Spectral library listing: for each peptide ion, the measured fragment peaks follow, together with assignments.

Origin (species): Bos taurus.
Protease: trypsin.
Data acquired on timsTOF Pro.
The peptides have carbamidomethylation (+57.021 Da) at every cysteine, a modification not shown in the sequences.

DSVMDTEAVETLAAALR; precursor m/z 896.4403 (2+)
[270.970,71]
[333.196,142]
[359.241,133] y3
[372.078,83]
[401.122,69]
[416.146,76]
[417.159,92] DTEA internal
[427.285,89]
[430.278,320] y4
[431.163,80]
[444.169,99]
[472.201,82]
[485.088,74]
[501.309,421] y5
[501.331,172]
[517.712,85]
[537.256,85]
[542.211,85]
[548.200,288] b5
[548.298,86]
[571.720,124]
[601.276,73]
[604.225,88]
[614.402,267] y6
[621.095,82]
[633.279,83]
[641.776,125]
[645.278,73]
[647.274,149]
[649.243,310] b6
[673.247,85]
[685.284,90]
[713.264,95]
[715.438,195] y7
[716.445,265]
[730.338,102]
[732.241,99]
[732.279,99]
[760.274,160] b7-H2O
[777.299,77]
[778.287,121] b7
[779.569,125]
[813.624,111]
[826.473,71] y8-H2O
[832.316,70]
[841.411,71]
[844.484,999] y8
[849.327,145] b8
[887.933,165] precursor-NH3^2+
[898.364,73]
[930.388,104] b9-H2O
[943.550,613] y9
[943.577,127]
[956.409,71]
[1014.600,463] y10
[1031.437,72]
[1062.493,94]
[1143.610,174]
[1143.637,74] y11
[1144.651,156]
[1178.495,117] b11
[1208.552,73]
[1490.748,179] y14
[1792.806,252]
Assignment confidence: 99%

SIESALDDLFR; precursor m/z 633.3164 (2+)
[244.138,81]
[302.110,75]
[305.161,72] y2-NH3
[322.186,99] y2
[330.144,82]
[330.164,159] b3
[339.133,75]
[351.723,92]
[361.701,146]
[383.207,90]
[421.220,95]
[424.255,103]
[432.184,72]
[435.267,263] y3
[444.699,102]
[445.711,121]
[453.137,78]
[455.259,88]
[459.763,89]
[463.116,84]
[472.740,78]
[476.685,78]
[485.752,111]
[491.709,80]
[496.654,166]
[498.215,105]
[498.611,78]
[503.687,95]
[505.670,118]
[515.699,73]
[516.651,208]
[518.710,72]
[524.268,80]
[533.653,179]
[534.791,82]
[537.311,75]
[546.222,85]
[549.279,154]
[551.297,127]
[556.647,77]
[557.644,84]
[561.288,72]
[568.690,100]
[594.801,99]
[595.333,74]
[616.731,102]
[624.814,122] precursor-NH3^2+
[626.036,85]
[652.434,93]
[665.317,573] y5
[665.340,83]
[725.153,81]
[761.385,100] y6-NH3
[764.024,71]
[764.402,99]
[776.354,85]
[778.404,955] y6
[849.446,226] y7
[850.444,271]
[918.451,72]
[936.475,999] y8
[1047.504,104] y9-H2O
[1065.518,729] y9
[1086.351,94]
Assignment confidence: 99%

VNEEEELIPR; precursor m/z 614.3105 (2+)
[226.083,59]
[255.140,97] y2-NH3
[272.172,316] y2
[291.808,53]
[294.179,54]
[343.156,152] b3
[343.168,72]
[356.108,57]
[357.214,59]
[373.132,68] NEE internal
[381.809,84]
[383.797,349]
[385.252,275] y3
[385.803,53]
[396.690,53]
[396.725,78]
[404.801,75]
[409.174,104]
[421.126,58]
[427.175,149]
[459.688,62]
[473.686,79]
[474.719,101]
[478.687,107]
[478.706,109]
[486.707,155]
[498.333,390] y4
[499.158,63]
[501.679,169]
[506.730,66]
[512.750,53]
[513.647,57]
[537.758,54]
[538.702,55]
[542.730,62]
[547.261,60]
[547.746,62]
[549.298,74]
[564.776,64] y9^2+
[566.205,62]
[574.284,55]
[605.789,65] precursor-NH3^2+
[609.368,57] y5-H2O
[627.376,651] y5
[631.215,63]
[699.241,109]
[730.276,77] b6
[738.414,66] y6-H2O
[742.252,59]
[753.340,59]
[756.415,999] y6
[765.853,66]
[798.347,63]
[826.330,142] b7-NH3
[867.443,191] y7-H2O
[885.457,842] y7
[921.413,75]
[996.511,59]
[1014.499,950] y8
[1058.496,74]
[1128.529,80] y9
[1129.546,110]
[1138.517,116]
[1209.608,140]
Assignment confidence: 99%

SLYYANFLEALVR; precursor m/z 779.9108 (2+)
[299.137,303]
[300.172,58]
[346.175,98] b3-H2O
[364.185,195] b3
[364.256,57]
[372.184,63]
[390.197,101] FLE internal
[391.245,73]
[394.229,58]
[418.250,62]
[433.207,58]
[459.311,75]
[484.258,63]
[491.758,99]
[499.246,102]
[512.249,84]
[541.242,80]
[549.074,79]
[556.297,111]
[565.209,61]
[566.326,58]
[587.350,243] y5
[591.275,57]
[598.271,135]
[606.795,59]
[620.613,57]
[624.363,58]
[637.807,92]
[640.793,58]
[649.865,75]
[662.310,59]
[665.337,76]
[678.366,109]
[679.853,171] y11^2+
[683.353,71]
[700.424,438] y6
[702.446,110]
[714.384,91]
[726.739,63]
[728.408,68]
[736.381,71]
[756.334,59]
[759.902,61]
[771.421,73]
[775.426,75]
[781.945,128]
[847.491,532] y7
[859.400,84] b7
[947.958,83]
[956.500,75]
[961.541,617] y8
[983.504,77]
[996.553,73]
[1032.574,999] y9
[1032.677,61]
[1057.561,71]
[1169.644,62]
[1195.603,68]
[1195.642,148] y10
[1196.650,336]
[1198.620,77]
[1358.693,129] y11
[1359.668,88]
[1560.768,82]
Assignment confidence: 99%

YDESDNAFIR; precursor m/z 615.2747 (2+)
[217.083,38]
[230.145,55]
[233.091,70]
[234.079,61]
[251.100,91] a2
[271.112,46]
[279.061,39]
[279.094,176] b2
[288.200,69] y2
[310.102,40]
[334.114,51]
[397.601,49]
[398.118,37]
[401.128,44]
[413.097,38]
[426.798,36]
[429.124,50]
[435.268,191] y3
[445.252,44]
[448.702,40]
[465.282,32]
[474.716,35]
[486.709,46]
[489.709,37]
[491.138,44]
[499.172,63]
[501.679,52]
[501.726,35]
[506.080,35]
[506.303,125] y4
[514.761,35]
[516.734,35]
[519.228,50]
[527.141,36]
[533.151,32]
[535.216,41]
[554.267,42]
[557.147,48]
[575.202,39]
[576.668,38]
[583.327,64]
[593.197,32]
[597.761,57]
[608.277,32]
[620.347,358] y5
[648.329,33]
[653.393,59]
[654.168,32]
[689.207,34]
[735.371,449] y6
[745.773,38]
[773.337,35]
[806.402,38]
[822.405,999] y7
[895.415,35]
[910.297,32]
[933.441,59] y8-H2O
[934.431,199]
[951.448,884] y8
[954.445,61]
[999.490,34]
[1066.473,662] y9
[1076.479,35]
[1228.541,151]
Assignment confidence: 99%